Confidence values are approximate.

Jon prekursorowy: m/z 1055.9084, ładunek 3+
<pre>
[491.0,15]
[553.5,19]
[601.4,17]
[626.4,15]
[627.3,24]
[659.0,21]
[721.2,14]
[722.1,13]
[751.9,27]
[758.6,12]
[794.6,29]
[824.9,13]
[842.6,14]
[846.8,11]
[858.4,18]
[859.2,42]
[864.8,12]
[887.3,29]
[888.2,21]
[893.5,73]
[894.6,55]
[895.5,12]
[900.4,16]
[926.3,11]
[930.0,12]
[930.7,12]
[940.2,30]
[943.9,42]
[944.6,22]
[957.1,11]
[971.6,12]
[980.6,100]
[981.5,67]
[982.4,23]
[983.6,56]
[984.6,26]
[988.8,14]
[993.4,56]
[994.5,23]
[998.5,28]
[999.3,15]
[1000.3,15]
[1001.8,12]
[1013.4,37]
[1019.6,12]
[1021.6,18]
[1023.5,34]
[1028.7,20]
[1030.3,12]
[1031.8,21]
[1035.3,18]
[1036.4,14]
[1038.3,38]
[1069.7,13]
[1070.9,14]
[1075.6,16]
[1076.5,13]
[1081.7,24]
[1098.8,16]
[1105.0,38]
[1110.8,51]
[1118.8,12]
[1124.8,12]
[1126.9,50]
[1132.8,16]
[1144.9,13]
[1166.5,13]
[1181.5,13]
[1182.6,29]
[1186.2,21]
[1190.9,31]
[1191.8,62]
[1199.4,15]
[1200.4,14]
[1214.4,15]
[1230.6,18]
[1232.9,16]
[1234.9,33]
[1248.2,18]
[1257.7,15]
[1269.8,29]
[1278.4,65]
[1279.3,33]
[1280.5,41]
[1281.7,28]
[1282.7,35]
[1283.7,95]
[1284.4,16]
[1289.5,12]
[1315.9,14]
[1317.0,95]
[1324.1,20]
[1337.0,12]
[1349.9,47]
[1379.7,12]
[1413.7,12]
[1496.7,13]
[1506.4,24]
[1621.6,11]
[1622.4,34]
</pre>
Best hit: (+229.16)-YQNLK(+229.16)PIGSGAQGIVC(+57.02)AAYDAILER
Estimated confidence: highly likely
Lower-ranked matches: nothing close
Calculated mass: 3164.7058 Da; Precursor error: -0.8 ppm; Protein match: Mitogen-activated protein kinase 8 (MAPK8, P45983); Protein positions: 26-50; Organism: Homo sapiens; Neutral mass: 3164.703 Da; Residues the ladder does not order: Y1-K5, P6-I7, G8-A11, A17-D20, A21-E24
Fragment matches: 993.4 b15 2+, 943.9 b14 2+, 1280.5 y11, 794.6 b11 2+, 887.3 b13 2+, 553.5 b5 2+, 858.4 b12 2+, 1021.6 y9, 601.4 y5, 1315.9 b7, 1181.5 y10, 1496.7 b24 2+, 926.3 y18 2+

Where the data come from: Sample: Homo sapiens. Conditions of this sample: fraction: 2. Proteins were cut into peptides with trypsin. Instrument: Orbitrap Fusion Lumos; fragmentation: CID. Fragment masses are of low resolution, good to about 0.5 m/z.